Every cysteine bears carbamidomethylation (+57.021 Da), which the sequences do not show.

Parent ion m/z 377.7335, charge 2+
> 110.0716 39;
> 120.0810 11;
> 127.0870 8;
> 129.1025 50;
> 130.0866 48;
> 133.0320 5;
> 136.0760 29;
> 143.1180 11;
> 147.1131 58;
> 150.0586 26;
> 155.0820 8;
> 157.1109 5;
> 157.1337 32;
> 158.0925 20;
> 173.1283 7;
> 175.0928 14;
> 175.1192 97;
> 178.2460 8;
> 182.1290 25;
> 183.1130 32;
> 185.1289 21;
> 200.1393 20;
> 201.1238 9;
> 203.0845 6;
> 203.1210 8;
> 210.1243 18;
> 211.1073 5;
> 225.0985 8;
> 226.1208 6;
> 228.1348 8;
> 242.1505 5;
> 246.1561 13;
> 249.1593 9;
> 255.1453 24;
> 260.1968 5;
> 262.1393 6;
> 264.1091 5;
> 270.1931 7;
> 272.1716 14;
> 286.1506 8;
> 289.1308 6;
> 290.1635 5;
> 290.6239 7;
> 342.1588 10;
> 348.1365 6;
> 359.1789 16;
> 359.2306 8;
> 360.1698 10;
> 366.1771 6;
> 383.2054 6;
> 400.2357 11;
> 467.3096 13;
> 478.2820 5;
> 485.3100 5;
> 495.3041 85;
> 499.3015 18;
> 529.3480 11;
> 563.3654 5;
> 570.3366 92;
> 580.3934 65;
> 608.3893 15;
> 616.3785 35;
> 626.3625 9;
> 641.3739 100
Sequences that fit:
* IAAVQPR (confident)
Mods: none
Molecular formula: C33H59N11O9
Intensity explained: 33%
Cleavages seen: 5 of 6
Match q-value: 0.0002
Observed mass: 753.452 Da
Order not shown by the fragments: V4-Q5
Ions assigned:
> 110.0716 39 <unknown>;
> 120.0810 11 <unknown>;
> 127.0870 8 <unknown>;
> 129.1025 50 <unknown>;
> 130.0866 48 <unknown>;
> 133.0320 5 <unknown>;
> 136.0760 29 <unknown>;
> 143.1180 11 <unknown>;
> 147.1131 58 <unknown>;
> 150.0586 26 <unknown>;
> 155.0820 8 <unknown>;
> 157.1109 5 <unknown>;
> 157.1337 32 <a2>;
> 158.0925 20 <y1-NH3>;
> 173.1283 7 <unknown>;
> 175.0928 14 <unknown>;
> 175.1192 97 <y1>;
> 178.2460 8 <unknown>;
> 182.1290 25 <unknown>;
> 183.1130 32 <unknown>;
> 185.1289 21 <b2>;
> 200.1393 20 <unknown>;
> 201.1238 9 <unknown>;
> 203.0845 6 <unknown>;
> 203.1210 8 <unknown>;
> 210.1243 18 <unknown>;
> 211.1073 5 <unknown>;
> 225.0985 8 <unknown>;
> 226.1208 6 <unknown>;
> 228.1348 8 <unknown>;
> 242.1505 5 <internal AAV>;
> 246.1561 13 <unknown>;
> 249.1593 9 <unknown>;
> 255.1453 24 <y2-NH3>;
> 260.1968 5 <unknown>;
> 262.1393 6 <unknown>;
> 264.1091 5 <unknown>;
> 270.1931 7 <unknown>;
> 272.1716 14 <y2>;
> 286.1506 8 <unknown>;
> 289.1308 6 <unknown>;
> 290.1635 5 <unknown>;
> 290.6239 7 <unknown>;
> 342.1588 10 <unknown>;
> 348.1365 6 <unknown>;
> 359.1789 16 <unknown>;
> 359.2306 8 <unknown>;
> 360.1698 10 <unknown>;
> 366.1771 6 <unknown>;
> 383.2054 6 <y3-NH3>;
> 400.2357 11 <unknown>;
> 467.3096 13 <unknown>;
> 478.2820 5 <unknown>;
> 485.3100 5 <unknown>;
> 495.3041 85 <unknown>;
> 499.3015 18 <y4>;
> 529.3480 11 <unknown>;
> 563.3654 5 <unknown>;
> 570.3366 92 <y5>;
> 580.3934 65 <unknown>;
> 608.3893 15 <unknown>;
> 616.3785 35 <unknown>;
> 626.3625 9 <unknown>;
> 641.3739 100 <y6>

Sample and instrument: Source species: Moorella thermoacetica ATCC 39073. Experimental condition: strain: ATCC 39073. Cleaved with trypsin. The peptide ions were fragmented by HCD; the mass spectrometer was Orbitrap Fusion Lumos.